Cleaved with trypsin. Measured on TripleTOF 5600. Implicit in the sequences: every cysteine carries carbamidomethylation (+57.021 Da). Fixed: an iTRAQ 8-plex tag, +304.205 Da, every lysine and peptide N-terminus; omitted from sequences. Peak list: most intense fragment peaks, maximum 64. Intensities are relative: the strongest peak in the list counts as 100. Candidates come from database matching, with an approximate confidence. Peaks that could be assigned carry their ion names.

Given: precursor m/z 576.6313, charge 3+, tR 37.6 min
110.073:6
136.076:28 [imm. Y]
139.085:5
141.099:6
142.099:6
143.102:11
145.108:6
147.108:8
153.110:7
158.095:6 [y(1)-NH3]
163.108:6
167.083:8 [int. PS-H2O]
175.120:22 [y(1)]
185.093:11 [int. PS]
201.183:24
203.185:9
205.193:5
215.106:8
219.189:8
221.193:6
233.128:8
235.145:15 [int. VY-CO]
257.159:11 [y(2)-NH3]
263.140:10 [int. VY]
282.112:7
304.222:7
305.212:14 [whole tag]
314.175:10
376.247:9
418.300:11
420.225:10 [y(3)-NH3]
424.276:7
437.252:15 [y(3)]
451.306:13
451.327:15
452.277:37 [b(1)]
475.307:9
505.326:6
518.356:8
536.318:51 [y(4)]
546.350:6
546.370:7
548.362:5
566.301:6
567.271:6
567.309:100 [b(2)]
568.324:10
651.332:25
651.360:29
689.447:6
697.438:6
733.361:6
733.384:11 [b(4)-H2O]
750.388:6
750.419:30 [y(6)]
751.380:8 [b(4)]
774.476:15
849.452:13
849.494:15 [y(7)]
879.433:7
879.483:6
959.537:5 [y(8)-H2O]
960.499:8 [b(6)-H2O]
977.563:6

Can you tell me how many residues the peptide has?
It contains 12 residues.

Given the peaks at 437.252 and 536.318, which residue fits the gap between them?
The step is 99.066; valine (V) has residue mass 99.068 and matches it.

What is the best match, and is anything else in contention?
FDPSQVVDVYVR
Confidence in the match: secure
Next best: none found

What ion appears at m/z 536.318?
m/z 536.318 is identified as y(4), representing the last 4 residues (VYVR), charge 1+.

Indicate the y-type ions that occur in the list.
y1, y3, y4, y6 and y7.

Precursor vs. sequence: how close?
Theoretical m/z = 576.6472, thus error = -27.5 ppm.

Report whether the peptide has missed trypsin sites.
Zero.